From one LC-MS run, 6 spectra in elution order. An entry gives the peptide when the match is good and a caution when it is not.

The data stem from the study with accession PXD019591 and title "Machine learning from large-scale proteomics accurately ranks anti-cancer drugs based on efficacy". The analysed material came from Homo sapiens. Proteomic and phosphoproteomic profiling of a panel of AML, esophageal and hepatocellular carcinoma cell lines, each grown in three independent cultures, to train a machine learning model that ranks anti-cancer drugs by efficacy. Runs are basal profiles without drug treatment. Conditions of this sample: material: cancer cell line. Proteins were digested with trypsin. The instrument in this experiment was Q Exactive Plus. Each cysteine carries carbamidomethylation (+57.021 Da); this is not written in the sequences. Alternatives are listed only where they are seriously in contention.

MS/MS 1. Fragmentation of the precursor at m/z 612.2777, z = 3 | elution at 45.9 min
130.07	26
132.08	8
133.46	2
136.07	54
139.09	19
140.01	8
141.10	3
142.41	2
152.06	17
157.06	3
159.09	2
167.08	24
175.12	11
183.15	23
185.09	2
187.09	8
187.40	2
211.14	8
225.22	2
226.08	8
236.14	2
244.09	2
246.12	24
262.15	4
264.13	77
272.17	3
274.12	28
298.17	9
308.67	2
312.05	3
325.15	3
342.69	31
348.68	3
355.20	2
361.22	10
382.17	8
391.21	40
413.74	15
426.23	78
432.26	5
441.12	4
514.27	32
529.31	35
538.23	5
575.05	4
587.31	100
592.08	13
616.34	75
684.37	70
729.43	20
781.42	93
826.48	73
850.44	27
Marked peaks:
- 175.12: y(1)
- 262.15: y(2)
- 361.22: y(3)
- 432.26: y(4)
- 529.31: y(5)
- 616.34: y(6)
- 308.67: y(6)²⁺
- 729.43: y(7)
- 826.48: y(8)
- 413.74: y(8)²⁺
- 157.06: b(2)-H3PO4
- 244.09: b(3)-H3PO4
- 298.17: int(PIS)
- 355.20: int(SPAV)
- 136.07: immonium Y
Leading candidate: SS[+79.9663]SVGSSSSYPISPAVSR
How sure: 0.20
Runners-up: S[+79.9663]SSVGSSSSYPISPAVSR [0.20]; SSS[+79.9663]VGSSSSYPISPAVSR [0.10]; SSSVGS[+79.9663]SSSYPISPAVSR [0.10]; anything else [0.40]
The peaks do not settle the modification site.

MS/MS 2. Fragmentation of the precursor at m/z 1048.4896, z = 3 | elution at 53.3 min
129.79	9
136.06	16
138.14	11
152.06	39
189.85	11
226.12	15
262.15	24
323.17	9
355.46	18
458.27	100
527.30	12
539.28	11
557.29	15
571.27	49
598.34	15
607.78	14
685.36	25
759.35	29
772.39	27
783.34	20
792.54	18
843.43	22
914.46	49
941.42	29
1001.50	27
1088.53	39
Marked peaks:
- 262.15: y(2)
- 458.27: y(4)
- 783.34: y(7)
- 941.42: y(9)
- 557.29: b(6)
- 759.35: b(8)
- 527.30: y(5)-H3PO4
- 685.36: y(7)-H3PO4
- 772.39: y(8)-H3PO4
- 843.43: y(9)-H3PO4
- 914.46: y(10)-H3PO4
- 1001.50: y(11)-H3PO4
- 1088.53: y(12)-H3PO4
- 539.28: b(6)-H2O
- 226.12: int(PAG)
- 323.17: int(PAGP)
- 571.27: int(PVTASD)
Leading candidate: TSPVTASDPAGPSYAAATLQASSAASSAS[+79.9663]PVSR
How sure: 0.90
Runners-up: none close
Elemental formula: C128H208N37O53P
Calculated mass: 3142.4456 Da
Bond coverage: 6 of 32
Protein: DNA repair protein XRCC1 (XRCC1, P18887)

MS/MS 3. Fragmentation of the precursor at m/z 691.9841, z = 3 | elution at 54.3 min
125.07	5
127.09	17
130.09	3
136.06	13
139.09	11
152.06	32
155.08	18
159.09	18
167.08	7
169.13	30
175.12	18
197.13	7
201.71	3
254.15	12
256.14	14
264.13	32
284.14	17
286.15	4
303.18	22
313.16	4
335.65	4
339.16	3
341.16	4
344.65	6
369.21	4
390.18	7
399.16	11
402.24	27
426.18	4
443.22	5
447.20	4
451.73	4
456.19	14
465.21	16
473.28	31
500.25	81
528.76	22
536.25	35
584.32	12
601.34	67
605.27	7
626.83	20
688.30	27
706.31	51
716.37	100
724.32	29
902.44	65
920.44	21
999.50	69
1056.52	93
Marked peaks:
- 175.12: y(1)
- 303.18: y(2)
- 402.24: y(3)
- 473.28: y(4)
- 601.34: y(5)
- 716.37: y(6)
- 902.44: y(7)
- 451.73: y(7)²⁺
- 999.50: y(8)
- 500.25: y(8)²⁺
- 1056.52: y(9)
- 528.76: y(9)²⁺
- 626.83: y(11)²⁺
- 286.15: y(2)-NH3
- 584.32: y(5)-NH3
- 443.22: y(7)-NH3²⁺
- 167.08: b(2)-H3PO4
- 264.13: b(3)-H3PO4
- 465.21: b(6)-H3PO4
- 536.25: b(7)-H3PO4
- 724.32: b(9)-H3PO4
- 920.44: b(11)-H3PO4
- 127.09: int(PG-CO)
- 155.08: int(PG)
- 169.13: int(PV-CO)
- 197.13: int(PV)
- 254.15: int(PVG)
- 256.14: int(PW-CO)
- 284.14: int(PW)
- 339.16: int(PPGS)
- 341.16: int(GPW)
- 456.19: int(GPWD)
- 159.09: immonium W
Leading candidate: S[+79.9663]PPGSGASTPVGPWDQAVQR
How sure: 0.75
Runners-up: SPPGS[+79.9663]GASTPVGPWDQAVQR [0.10]; SPPGSGAST[+79.9663]PVGPWDQAVQR [0.10]
The peaks do not settle the modification site.
Protein: Protein phosphatase Slingshot homolog 3 (SSH3, Q8TE77)

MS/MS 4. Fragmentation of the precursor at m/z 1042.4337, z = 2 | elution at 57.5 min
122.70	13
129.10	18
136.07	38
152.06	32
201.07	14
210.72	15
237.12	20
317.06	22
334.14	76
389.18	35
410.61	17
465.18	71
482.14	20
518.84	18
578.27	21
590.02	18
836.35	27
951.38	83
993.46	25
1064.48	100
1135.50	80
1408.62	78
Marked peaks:
- 836.35: y(7)
- 951.38: y(8)
- 1064.48: y(9)
- 1135.50: y(10)
- 1408.62: y(12)
- 129.10: y(1)-H2O
- 334.14: b(3)-H3PO4
- 465.18: b(4)-H3PO4
- 578.27: b(5)-H3PO4
- 237.12: a(2)
Leading candidate: TYS[+79.9663]MICLAIDDDDKTDK
How sure: 0.65
Runners-up: T[+79.9663]YSMICLAIDDDDKTDK [0.25]
The peaks do not settle the modification site.
Protein: Rhophilin-2 (RHPN2, Q8IUC4)

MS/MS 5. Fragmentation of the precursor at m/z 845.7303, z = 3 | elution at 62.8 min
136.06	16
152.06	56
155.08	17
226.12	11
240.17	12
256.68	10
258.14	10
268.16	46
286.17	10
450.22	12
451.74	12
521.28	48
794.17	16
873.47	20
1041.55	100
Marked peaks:
- 873.47: y(8)
- 1041.55: y(10)
- 521.28: y(10)²⁺
- 155.08: int(PG)
- 226.12: int(PQ)
- 268.16: int(PGL)
Leading candidate: T[+79.9663]PIQVESS[+79.9663]PQPGLPAGEQLEGLK
How sure: 0.35
Runners-up: TPIQVES[+79.9663]S[+79.9663]PQPGLPAGEQLEGLK [0.15]; T[+79.9663]PIQVES[+79.9663]SPQPGLPAGEQLEGLK [0.10]; anything else [0.40]
The peaks do not settle the modification site.

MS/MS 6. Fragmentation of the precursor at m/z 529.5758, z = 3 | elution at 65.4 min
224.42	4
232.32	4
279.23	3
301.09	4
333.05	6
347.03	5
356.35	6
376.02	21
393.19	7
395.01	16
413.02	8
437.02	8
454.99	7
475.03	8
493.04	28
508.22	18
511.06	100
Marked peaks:
- 393.19: y(3)
- 508.22: y(4)
Leading candidate: TVQS[+79.9663]LEIDLDSMR
How sure: 0.40
Runners-up: T[+79.9663]VQSLEIDLDSMR [0.20]; anything else [0.40]
The peaks do not settle the modification site.